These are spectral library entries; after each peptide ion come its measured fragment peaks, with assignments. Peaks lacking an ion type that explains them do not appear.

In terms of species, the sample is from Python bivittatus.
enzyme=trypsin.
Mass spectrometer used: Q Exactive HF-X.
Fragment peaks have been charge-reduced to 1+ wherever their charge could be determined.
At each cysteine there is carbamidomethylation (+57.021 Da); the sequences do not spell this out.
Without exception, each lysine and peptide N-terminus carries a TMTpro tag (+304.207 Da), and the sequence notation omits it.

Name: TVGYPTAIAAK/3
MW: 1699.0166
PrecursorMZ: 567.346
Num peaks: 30
136.076 27 imm. Y
157.134 6 internal AI-CO
171.113 7 internal PT-CO
181.097 36 internal PT-H2O
185.128 5 internal AI
199.108 6 internal PT
252.134 13 internal PTA-H2O
270.145 5 internal PTA
305.214 5 intact tag
406.262 7 b1+
451.320 30 y1+
487.320 1 b2-H2O+
505.330 9 b2+
522.357 43 y2+
562.352 46 b3+
575.384 1 y3-H2O+
593.394 42 y3+
697.420 24 a4+
706.478 10 y4+
707.407 1 b4-H2O+
725.415 100 b4+
777.516 3 y5+
822.468 7 b5+
878.562 1 y6+
895.522 2 a6+
905.505 19 b6-H2O+
923.515 10 b6+
966.557 2 a7+
976.542 11 b7-H2O+
994.553 14 b7+
Confidence in the match: 99%

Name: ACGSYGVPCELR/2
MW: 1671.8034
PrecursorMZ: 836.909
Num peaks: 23
158.092 2 y1-NH3+
175.119 11 y1+
288.203 11 y2+
305.214 5 intact tag
348.257 3 a1+
376.252 9 b1+
387.134 4 internal PCE
500.218 2 internal PCEL
536.282 2 b2+
657.302 8 y5-NH3+
674.329 11 y5+
680.335 3 b4+
830.420 4 y7+
843.403 2 b5+
900.420 9 b6+
971.496 4 a7+
993.481 3 y8+
999.489 14 b7+
1080.515 2 y9+
1137.537 5 y10+
1297.566 9 y11+
1385.618 2 b10+
1672.811 100 precursor+
Confidence in the match: 99%